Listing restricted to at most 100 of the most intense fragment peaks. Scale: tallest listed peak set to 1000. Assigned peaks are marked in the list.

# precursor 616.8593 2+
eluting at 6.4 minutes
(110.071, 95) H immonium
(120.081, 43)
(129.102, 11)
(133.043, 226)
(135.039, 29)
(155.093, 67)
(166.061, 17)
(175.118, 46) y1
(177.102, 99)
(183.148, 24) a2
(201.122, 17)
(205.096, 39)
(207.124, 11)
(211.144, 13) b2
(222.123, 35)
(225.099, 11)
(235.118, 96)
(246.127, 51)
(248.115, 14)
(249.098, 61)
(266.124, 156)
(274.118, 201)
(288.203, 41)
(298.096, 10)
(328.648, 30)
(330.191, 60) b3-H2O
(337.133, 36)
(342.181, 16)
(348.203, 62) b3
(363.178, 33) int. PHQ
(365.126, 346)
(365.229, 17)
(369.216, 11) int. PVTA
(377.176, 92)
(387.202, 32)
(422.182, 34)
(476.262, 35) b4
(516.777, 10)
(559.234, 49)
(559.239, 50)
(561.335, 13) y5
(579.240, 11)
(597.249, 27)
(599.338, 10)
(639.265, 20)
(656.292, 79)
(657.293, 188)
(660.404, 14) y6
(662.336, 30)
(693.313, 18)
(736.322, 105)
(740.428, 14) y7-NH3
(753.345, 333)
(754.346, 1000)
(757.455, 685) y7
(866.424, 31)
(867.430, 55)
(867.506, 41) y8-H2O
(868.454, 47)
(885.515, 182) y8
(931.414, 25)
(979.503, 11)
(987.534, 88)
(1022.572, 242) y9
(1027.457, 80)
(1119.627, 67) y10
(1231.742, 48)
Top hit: LPHQPVTAITR
Assignment confidence: very high, 98%
Molecular formula: C55H93N17O15 | Precursor mass error: +0.3 ppm | Observed mass: 1231.704 Da

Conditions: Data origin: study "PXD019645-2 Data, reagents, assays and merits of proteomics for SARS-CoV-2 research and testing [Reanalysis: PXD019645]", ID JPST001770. Proteins were proteolysed with trypsin. Recorded on Orbitrap Fusion Lumos.